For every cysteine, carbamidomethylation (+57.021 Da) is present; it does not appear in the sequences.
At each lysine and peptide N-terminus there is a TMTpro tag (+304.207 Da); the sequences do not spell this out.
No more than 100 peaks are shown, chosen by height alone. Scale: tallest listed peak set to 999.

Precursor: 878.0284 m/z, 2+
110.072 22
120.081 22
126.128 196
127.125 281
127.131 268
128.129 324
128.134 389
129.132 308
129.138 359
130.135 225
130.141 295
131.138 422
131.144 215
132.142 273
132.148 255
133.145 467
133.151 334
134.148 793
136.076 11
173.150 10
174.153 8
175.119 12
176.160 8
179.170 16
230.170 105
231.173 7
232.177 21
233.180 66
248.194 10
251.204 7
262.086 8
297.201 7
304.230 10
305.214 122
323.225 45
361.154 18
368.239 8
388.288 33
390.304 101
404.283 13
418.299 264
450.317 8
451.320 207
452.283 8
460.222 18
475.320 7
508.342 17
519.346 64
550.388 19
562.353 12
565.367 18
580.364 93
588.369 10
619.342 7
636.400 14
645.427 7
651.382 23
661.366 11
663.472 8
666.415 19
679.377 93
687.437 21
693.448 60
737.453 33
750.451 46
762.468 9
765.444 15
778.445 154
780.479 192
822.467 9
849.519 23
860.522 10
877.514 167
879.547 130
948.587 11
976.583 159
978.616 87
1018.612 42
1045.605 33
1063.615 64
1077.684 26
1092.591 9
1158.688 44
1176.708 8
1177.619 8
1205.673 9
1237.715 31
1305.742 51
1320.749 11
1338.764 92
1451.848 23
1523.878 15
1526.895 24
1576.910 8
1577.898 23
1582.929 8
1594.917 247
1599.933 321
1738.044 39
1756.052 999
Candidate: LFTAPEEIVK
How sure: confident, 99%
Close rivals: none in contention
Precursor error: -3.0 ppm
Organism: Python bivittatus
Order not fixed by the main ion series: P5-E7
Fragment assignments: 134.15 reporter; 133.15 reporter; 131.14 reporter; 128.13 reporter; 129.14 reporter; 133.15 reporter; 128.13 reporter; 129.13 reporter; 130.14 reporter; 127.13 reporter; 132.14 reporter; 127.13 reporter; 418.30 b1; 132.15 reporter; 130.14 reporter; 131.14 reporter; 451.32 y1; 126.13 reporter; 305.21 tag ion; 390.30 a1; 1018.61 y6; 737.45 b4; 120.08 imm. F; 550.39 y2; 666.42 b3; 565.37 b2; 1320.75 y9-NH3; 1092.59 b7; 1205.67 b8; 663.47 y3

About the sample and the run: Species: Python bivittatus. Sample details: material: heart ventricle tissue; mixed: pooled feeding timepoints (TMT multiplex). Peptides were produced with trypsin as the protease. Mass spectrometer: Q Exactive HF-X. Processing: isotope clusters collapsed and converted to charge 1; other peaks left as measured.